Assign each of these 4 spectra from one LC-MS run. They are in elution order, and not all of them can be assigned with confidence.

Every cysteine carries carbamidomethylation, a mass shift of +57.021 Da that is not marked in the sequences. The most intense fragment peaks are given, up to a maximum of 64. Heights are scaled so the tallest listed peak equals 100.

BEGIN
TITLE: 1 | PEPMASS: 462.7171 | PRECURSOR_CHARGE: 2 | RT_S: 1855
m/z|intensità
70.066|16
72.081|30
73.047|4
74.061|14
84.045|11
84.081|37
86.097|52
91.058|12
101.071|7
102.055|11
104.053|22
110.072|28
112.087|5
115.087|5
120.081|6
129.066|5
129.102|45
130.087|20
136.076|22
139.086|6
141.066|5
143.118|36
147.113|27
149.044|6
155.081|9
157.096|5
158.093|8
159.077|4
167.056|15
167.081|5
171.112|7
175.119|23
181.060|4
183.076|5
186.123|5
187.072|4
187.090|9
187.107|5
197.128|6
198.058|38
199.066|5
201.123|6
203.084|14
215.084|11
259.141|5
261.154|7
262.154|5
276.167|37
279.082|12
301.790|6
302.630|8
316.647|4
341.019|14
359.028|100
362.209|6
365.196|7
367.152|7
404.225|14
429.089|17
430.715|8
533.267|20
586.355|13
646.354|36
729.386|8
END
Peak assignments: 175.119 = y(1) +R; 276.167 = y(2) +T; 404.225 = y(3) +Q; 533.267 = y(4) +E; 646.354 = y(5) +L; 279.082 = b(2) +M[+15.9949]M; 158.093 = y(1)-NH3; 259.141 = y(2)-NH3; 215.084 = b(2)-CH4SO; 430.715 = precursor-CH4SO²⁺; 74.061 = Imm-T; 84.045 = Imm-E-H2O; 86.097 = Imm-L/I; 101.071 = Imm-Q; 102.055 = Imm-E; 104.053 = Imm-M; 112.087 = Imm-R-NH3
First choice: M[+15.9949]MLEQTR, 0.65; MM[+15.9949]LEQTR, 0.35

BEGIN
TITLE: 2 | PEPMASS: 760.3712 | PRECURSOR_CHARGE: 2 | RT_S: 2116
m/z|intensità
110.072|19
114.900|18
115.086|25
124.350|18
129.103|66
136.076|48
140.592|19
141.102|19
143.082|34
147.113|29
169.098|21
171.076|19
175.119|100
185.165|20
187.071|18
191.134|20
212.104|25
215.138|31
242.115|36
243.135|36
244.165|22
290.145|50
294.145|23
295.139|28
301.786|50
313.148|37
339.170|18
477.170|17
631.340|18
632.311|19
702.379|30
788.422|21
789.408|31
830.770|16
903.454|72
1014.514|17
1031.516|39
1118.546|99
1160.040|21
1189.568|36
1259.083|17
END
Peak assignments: 175.119 = y(1) +R; 290.145 = y(2) +D; 631.340 = y(5) +IIN[+0.9840]; 702.379 = y(6) +A; 789.408 = y(7) +S; 903.454 = y(8) +N; 1031.516 = y(9) +Q; 1118.546 = y(10) +S; 1189.568 = y(11) +A; 143.082 = b(2) +AA; 212.104 = b(3)-H2O; 313.148 = b(4)-H2O; 115.086 = a(2)
First choice: AASTASQNSAIIN[+0.9840]DR, 0.98
Chemical formula: C60H102N20O26 | Order taken from the database: S3-T4, I11-N13

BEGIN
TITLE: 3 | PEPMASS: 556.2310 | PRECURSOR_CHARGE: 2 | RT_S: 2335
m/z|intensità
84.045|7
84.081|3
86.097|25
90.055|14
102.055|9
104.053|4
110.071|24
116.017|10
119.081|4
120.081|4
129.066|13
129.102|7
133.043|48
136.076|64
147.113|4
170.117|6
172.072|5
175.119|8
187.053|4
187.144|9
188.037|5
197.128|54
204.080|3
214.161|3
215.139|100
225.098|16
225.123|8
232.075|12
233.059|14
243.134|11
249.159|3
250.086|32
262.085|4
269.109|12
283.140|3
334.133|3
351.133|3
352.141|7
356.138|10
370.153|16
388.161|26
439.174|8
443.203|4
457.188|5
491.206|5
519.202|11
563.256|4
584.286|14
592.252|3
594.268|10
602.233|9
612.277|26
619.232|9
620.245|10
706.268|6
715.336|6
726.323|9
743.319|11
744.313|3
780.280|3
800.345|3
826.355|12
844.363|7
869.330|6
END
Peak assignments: 90.055 = y(1) +A; 250.086 = y(2) +C; 351.133 = y(3) +T; 619.232 = y(5) +HM; 706.268 = y(6) +S; 869.330 = y(7) +Y; 243.134 = b(2) +EI; 232.075 = y(2)-H2O; 225.123 = b(2)-H2O; 612.277 = b(5)-H2O; 743.319 = b(6)-H2O; 844.363 = b(7)-H2O; 102.055 = a(1); 215.139 = a(2); 225.098 = internal-SH; 262.085 = internal-TC; 269.109 = internal-HM; 352.141 = internal-HMT-H2O; 356.138 = internal-SHM; 370.153 = internal-HMT; 388.161 = internal-YSH; 457.188 = internal-SHMT; 519.202 = internal-YSHM; 84.045 = Imm-E-H2O; 86.097 = Imm-L/I; 104.053 = Imm-M; 110.071 = Imm-H; 133.043 = Imm-C(cam); 136.076 = Imm-Y
First choice: EIYSHMTCA, 0.99
Chemical formula: C46H70N12O16S2 | Order taken from the database: E1-I2, H5-M6

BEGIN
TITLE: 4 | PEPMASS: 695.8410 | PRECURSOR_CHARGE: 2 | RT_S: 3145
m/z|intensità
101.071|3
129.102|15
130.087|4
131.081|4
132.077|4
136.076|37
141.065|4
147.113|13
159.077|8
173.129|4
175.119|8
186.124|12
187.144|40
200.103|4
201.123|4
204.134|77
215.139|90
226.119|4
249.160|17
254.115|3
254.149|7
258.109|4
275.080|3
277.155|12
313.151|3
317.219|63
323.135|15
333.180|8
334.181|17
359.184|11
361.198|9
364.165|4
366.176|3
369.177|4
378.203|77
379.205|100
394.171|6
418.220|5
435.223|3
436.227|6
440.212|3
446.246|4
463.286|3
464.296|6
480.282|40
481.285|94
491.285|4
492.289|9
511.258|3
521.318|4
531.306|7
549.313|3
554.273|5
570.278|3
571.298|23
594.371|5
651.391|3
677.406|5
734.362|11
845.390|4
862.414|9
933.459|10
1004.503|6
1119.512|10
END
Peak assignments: 175.119 = y(1) +R; 361.198 = y(2) +W; 571.298 = y(4) +PP[+15.9949]; 734.362 = y(5) +Y; 862.414 = y(6) +Q; 933.459 = y(7) +A; 1004.503 = y(8) +A; 1119.512 = y(9) +D; 159.077 = b(2) +AS; 554.273 = y(4)-NH3; 845.390 = y(6)-NH3; 141.065 = b(2)-H2O; 254.149 = b(3)-H2O; 369.177 = b(4)-H2O; 440.212 = b(5)-H2O; 131.081 = a(2); 101.071 = Imm-Q; 136.076 = Imm-Y
First choice: ASLDAAQYPP[+15.9949]WR, 0.30; ASLDAAQYP[+15.9949]PWR, 0.30; ASLDAAQYPPW[+15.9949]R, 0.10

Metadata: The study covers Bos taurus and Mus musculus. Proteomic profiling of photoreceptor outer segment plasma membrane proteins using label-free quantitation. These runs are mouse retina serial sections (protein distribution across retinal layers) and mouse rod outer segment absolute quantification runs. Recorded for this sample: material: retina serial section; section number: 2. The protein sample was treated with trypsin for digestion. Spectra were recorded on Q Exactive HF using HCD fragmentation.